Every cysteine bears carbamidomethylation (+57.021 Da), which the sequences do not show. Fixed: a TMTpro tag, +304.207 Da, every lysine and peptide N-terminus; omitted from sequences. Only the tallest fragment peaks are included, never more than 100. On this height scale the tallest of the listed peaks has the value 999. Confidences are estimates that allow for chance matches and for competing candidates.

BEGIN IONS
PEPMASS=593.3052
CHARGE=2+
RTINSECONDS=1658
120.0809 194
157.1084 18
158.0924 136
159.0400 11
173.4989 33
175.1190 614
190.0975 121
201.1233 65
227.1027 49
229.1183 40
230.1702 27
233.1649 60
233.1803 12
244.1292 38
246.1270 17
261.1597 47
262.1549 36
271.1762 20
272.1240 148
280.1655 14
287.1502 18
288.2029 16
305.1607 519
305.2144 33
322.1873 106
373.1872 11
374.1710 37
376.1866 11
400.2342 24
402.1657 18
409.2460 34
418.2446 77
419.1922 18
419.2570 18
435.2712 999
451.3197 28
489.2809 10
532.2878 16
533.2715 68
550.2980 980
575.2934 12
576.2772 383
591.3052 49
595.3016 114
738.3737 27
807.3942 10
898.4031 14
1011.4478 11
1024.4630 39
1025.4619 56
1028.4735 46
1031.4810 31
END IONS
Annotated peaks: {"175.1190": "y1", "120.0809": "immonium F", "158.0924": "y1-NH3", "595.3016": "y4", "591.3052": "b3", "305.2144": "intact tag", "738.3737": "b4", "271.1762": "y2-NH3", "419.2570": "b1", "157.1084": "y1-H2O", "288.2029": "y2", "898.4031": "b5"}
Peptide call: NGDFCIR (prob. 0.98)
Formula: C44[13C]7H81N13[15N]2O15S
Theoretical neutral mass: 1184.5933 Da
Precursor mass error: +2.2 ppm
Cleavages seen: 5 of 6
Source protein: Calpain-2 catalytic subunit (Capn2, Q07009)
Location: 494-500
Protein's organism: Rattus norvegicus
Observed mass: 1184.596 Da

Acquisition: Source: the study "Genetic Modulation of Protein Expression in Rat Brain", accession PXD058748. organism=Rattus norvegicus. Sample conditions: material: whole brain. Peptides were produced with trypsin as the protease. Which instrument and fragmentation? Orbitrap Fusion and HCD.